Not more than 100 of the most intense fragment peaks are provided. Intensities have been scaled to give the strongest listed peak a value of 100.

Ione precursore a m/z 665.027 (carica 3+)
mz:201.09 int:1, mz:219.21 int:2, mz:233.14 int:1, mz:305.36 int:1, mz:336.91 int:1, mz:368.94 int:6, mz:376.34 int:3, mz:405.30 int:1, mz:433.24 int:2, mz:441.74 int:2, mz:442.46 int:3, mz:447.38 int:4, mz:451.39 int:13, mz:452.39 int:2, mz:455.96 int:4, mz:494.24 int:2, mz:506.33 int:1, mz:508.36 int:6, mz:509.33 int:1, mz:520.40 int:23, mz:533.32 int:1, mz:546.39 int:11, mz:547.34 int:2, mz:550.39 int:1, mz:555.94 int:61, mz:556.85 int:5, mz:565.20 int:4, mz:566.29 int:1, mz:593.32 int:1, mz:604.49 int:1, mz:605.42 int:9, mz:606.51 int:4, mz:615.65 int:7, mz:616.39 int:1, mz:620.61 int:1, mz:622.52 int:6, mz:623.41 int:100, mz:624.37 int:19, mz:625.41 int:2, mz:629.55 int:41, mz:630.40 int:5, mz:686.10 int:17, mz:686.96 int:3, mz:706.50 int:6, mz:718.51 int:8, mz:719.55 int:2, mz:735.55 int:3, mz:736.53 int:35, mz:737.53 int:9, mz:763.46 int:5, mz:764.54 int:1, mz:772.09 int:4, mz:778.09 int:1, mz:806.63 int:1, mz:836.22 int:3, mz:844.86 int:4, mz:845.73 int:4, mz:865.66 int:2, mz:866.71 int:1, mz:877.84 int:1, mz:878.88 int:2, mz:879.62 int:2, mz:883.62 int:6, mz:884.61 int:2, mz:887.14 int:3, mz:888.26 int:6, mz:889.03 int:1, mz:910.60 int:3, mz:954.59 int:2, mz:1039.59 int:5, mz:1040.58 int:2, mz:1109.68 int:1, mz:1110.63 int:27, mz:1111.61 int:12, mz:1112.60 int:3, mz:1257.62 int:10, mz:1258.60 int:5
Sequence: [+304.2054]-AAVC[+57.0215]GFEAFIN[+0.9840]GK[+304.2054]
Certainty: very likely, 95%
Modifications: an iTRAQ 8-plex tag on the N-terminus, carbamidomethylation on C4, deamidation on N11 and an iTRAQ 8-plex tag on K13
Formula: C76[13C]14H141N21[15N]2O25S
Calculated mass: 1992.0600 Da
Measured neutral mass: 1992.059 Da
Order not fixed by the main ion series: none
Annotated peaks: 451.39 = y1; 508.36 = y2; 623.41 = y3; 736.53 = y4; 368.94 = y4²⁺; 883.62 = y5; 442.46 = y5²⁺; 954.59 = y6; 376.34 = b1; 447.38 = b2; 546.39 = b3; 706.50 = b4; 763.46 = b5; 910.60 = b6; 455.96 = b6²⁺; 1039.59 = b7; 520.40 = b7²⁺; 1110.63 = b8; 555.94 = b8²⁺; 1257.62 = b9; 629.55 = b9²⁺; 686.10 = b10²⁺; 772.09 = b12²⁺; 605.42 = y3-H2O; 718.51 = y4-H2O; 865.66 = y5-H2O; 452.39 = y1 13C; 509.33 = y2 13C; 547.34 = b3 13C; 606.51 = y3-H2O 13C; 624.37 = y3 13C; 737.53 = y4 13C; 764.54 = b5 13C; 866.71 = y5-H2O 13C; 884.61 = y5 13C; 1040.58 = b7 13C; 1111.61 = b8 13C; 1258.60 = b9 13C

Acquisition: Species of origin: Rattus rattus. Sample conditions: material: INS-1E insulinoma cells; strain: INS-1E. Protease used: trypsin. How were the spectra acquired? On LTQ Orbitrap Velos, using CID. The fragment scans are low resolution (about ±0.5 m/z).